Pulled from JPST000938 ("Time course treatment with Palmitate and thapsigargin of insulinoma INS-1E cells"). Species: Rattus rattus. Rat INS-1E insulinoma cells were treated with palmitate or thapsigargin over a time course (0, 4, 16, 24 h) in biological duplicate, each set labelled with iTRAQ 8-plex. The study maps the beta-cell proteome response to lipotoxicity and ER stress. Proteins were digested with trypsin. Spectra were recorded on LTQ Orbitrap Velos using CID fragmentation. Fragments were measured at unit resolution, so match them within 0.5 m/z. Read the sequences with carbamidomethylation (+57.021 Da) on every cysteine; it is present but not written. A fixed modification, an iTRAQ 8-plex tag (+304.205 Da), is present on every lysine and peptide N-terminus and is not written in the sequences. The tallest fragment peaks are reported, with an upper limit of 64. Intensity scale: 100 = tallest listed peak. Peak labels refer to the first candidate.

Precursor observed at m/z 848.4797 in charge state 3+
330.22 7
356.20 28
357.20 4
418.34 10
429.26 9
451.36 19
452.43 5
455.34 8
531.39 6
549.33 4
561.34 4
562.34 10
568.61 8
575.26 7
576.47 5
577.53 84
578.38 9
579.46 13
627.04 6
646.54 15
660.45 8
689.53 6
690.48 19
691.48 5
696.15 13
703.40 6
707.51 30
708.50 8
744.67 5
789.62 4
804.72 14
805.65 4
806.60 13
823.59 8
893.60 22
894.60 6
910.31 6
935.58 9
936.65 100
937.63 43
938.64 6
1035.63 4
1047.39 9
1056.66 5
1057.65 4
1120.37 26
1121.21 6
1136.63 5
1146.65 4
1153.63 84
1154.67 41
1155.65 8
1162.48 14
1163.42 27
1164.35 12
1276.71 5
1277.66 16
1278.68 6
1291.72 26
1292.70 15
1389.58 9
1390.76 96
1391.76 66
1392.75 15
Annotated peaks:
ion	m/z
y1	451.36
y2	579.46
y3	707.51
y4	806.60
y5	893.60
y6	1056.66
y7	1153.63
y7(2+)	577.53
y8(2+)	627.04
y11(2+)	804.72
b1	418.34
b2	531.39
b3	660.45
b4	823.59
b5	936.65
b8	1291.72
b8(2+)	646.54
b9	1390.76
b9(2+)	696.15
b10(2+)	744.67
b15(2+)	1047.39
y2-H2O	561.34
y2-NH3	562.34
y3-H2O	689.53
y3-NH3	690.48
y4-NH3	789.62
y7-NH3	1136.63
y1 M+1	452.43
y3 M+1	708.50
y5 M+1	894.60
b5 M+1	937.63
y6 M+1	1057.65
y7 M+1	1154.67
b8 M+1	1292.70
b9 M+1	1391.76
Leading candidate: LLEYLPEEVPYSVQQK
P(correct): 0.99
Runners-up: none close
Mods: only the fixed ones; Formula: C104[13C]14H187N25[15N]2O34; Calculated mass: 2542.4144 Da; Bonds covered: 13 of 15; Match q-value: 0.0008; Protein match: GTPase Era, mitochondrial (Eral1, Q5EBA0); Location: 356-371; Residues whose order the peaks leave open: P6-E8